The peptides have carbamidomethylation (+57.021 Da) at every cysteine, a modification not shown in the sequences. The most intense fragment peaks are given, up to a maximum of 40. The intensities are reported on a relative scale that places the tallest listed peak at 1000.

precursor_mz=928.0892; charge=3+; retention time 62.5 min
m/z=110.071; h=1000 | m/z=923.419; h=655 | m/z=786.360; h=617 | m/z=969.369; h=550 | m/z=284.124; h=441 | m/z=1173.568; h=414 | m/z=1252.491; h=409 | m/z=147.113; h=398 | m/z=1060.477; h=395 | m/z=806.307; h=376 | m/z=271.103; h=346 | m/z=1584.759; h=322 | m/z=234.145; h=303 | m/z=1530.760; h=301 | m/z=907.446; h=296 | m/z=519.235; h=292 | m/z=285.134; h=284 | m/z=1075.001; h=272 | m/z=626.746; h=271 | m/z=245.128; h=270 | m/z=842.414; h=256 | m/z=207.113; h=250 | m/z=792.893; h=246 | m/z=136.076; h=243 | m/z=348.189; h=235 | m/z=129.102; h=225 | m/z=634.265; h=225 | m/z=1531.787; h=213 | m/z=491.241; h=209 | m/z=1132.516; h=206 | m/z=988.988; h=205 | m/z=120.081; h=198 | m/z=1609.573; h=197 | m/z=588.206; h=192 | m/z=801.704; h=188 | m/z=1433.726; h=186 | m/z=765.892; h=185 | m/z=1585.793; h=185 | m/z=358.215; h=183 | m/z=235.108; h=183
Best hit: AYFHN(deam)GDYPGEPFILHHSTSYNSK
P(correct): 0.99
Not ruled out: none in contention
Theoretical neutral mass: 2781.2459 Da
Precursor error: -0.1 ppm
Share of listed intensity explained: 83%
Protein match: Receptor-type tyrosine-protein phosphatase C (PTPRC, P08575)
Location: 554-577
Organism: Homo sapiens
Order not fixed by the main ion series: A1-Y2, F3-H4, G6-D7, P9-E11, F13-I14, S18-Y21
Labelled peaks: 110.071 imm(H), 120.081 imm(F), 129.102 y1-H2O, 136.076 imm(Y), 147.113 y1, 207.113 a2, 234.145 y2, 235.108 b2, 245.128 PF internal, 284.124 PGE internal, 285.134 FH internal, 348.189 y3, 358.215 PFI internal, 491.241 a4, 519.235 b4, 626.746 b11(2+), 634.265 b5, 765.892 y13(2+), 786.360 y7, 806.307 b7, 907.446 y16(2+), 923.419 y8, 969.369 b8, 988.988 y17(2+), 1060.477 y9, 1075.001 y19(2+), 1132.516 y20(2+), 1173.568 y10, 1252.491 b11, 1433.726 y12, 1530.760 y13

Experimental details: The sample was prepared from Homo sapiens. The sample: clinical group: histologically normal; time: adult; material: natural killer cells; extract: SDS-PAGE gel protein fractionation; method: gel fractionation, LTQ Orbitrap Elite; fraction: 04. Digestion of the proteins employed trypsin. Fragmentation used: HCD.